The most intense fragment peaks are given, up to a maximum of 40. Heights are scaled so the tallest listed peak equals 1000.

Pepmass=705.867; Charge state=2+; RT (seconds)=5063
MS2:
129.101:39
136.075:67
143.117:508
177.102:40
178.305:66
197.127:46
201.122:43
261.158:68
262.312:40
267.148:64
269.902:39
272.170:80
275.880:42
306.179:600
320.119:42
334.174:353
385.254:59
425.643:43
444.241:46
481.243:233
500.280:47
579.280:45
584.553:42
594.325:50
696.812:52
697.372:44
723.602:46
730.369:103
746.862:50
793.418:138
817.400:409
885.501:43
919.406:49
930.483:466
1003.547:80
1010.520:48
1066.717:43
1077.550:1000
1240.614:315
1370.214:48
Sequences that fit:
#1 (cam)-IYFLSTEDLPR 0.80
#2 something unlisted 0.20
What each peak is:
- imm Y, 136.075
- a1, 143.117
- internal LS, 201.122
- internal FL, 261.158
- y2, 272.170
- a2, 306.179
- b2, 334.174
- y3, 385.254
- b3, 481.243
- y4, 500.280
- b4, 594.325
- y6, 730.369
- y7, 817.400
- y8, 930.483
- y9, 1077.550
- y10, 1240.614

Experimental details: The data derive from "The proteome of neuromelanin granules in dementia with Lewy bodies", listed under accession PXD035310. This one is from Homo sapiens. The digesting enzyme was trypsin. Which instrument and fragmentation? Orbitrap Fusion Lumos and HCD.